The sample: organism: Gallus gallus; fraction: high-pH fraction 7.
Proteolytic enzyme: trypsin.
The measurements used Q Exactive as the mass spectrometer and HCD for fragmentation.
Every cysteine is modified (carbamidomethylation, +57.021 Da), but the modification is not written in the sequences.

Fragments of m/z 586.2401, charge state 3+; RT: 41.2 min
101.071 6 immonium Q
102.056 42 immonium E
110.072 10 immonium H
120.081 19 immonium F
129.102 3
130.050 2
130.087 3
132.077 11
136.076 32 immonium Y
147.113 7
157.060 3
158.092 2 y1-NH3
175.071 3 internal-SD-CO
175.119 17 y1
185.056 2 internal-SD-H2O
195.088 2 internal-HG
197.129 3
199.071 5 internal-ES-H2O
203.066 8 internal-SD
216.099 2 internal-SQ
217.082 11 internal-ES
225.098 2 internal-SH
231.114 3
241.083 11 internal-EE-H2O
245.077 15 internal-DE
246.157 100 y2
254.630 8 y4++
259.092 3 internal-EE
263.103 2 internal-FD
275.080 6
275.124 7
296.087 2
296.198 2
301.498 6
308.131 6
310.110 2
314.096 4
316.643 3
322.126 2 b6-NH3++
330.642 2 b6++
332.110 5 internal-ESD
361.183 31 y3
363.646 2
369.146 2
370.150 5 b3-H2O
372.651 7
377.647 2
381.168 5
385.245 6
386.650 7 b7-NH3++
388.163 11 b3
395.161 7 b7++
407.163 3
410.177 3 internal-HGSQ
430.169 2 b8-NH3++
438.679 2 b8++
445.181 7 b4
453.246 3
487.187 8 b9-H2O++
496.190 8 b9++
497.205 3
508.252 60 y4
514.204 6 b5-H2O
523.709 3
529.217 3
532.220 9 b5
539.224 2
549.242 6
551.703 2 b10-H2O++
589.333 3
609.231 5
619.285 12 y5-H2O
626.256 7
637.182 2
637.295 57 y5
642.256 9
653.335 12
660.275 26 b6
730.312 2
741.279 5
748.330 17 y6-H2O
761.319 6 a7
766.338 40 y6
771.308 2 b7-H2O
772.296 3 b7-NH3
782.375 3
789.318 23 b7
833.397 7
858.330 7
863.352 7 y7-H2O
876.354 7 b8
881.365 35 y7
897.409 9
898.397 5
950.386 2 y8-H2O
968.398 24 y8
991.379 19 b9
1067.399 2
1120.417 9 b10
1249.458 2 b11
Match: YSHGSQESDEEFDAR
Confidence: very strong
Could also be: none in contention
PTMs: none | Molecular formula: C72H101N21O31 | Theoretical neutral mass: 1755.6972 Da | Intensity explained: 79% | Cleavages seen: 12 of 14 | Protein match: Cytochrome c oxidase subunit 5A, mitochondrial (COX5A, A0A8V0ZU95) | Position in protein: 26-40 | Precursor neutral mass: 1755.698 Da | Termini: one end was not made by the enzyme | Order taken from the database: Y1-H3